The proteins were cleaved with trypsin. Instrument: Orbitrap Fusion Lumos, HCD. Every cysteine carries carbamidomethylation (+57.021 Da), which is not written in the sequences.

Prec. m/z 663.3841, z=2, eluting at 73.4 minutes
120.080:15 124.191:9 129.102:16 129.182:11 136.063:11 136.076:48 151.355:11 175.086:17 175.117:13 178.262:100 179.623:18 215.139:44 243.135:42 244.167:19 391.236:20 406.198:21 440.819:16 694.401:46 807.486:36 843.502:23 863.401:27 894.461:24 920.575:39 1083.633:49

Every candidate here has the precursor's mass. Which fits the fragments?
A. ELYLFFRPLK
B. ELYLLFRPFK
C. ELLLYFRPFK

Candidate B, ELYLLFRPFK. Tally of matched b and y ions: 5 for A, 7 for B and 4 for C.

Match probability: 99%
Interpreted peaks: y3 +PFK = 391.236, y5 +FR = 694.401, y6 +L = 807.486, y7 +L = 920.575, y8 +Y = 1083.633, b2 +EL = 243.135, b3 +Y = 406.198, y1-H2O = 129.102, a2 = 215.139, imm F = 120.080, imm Y = 136.076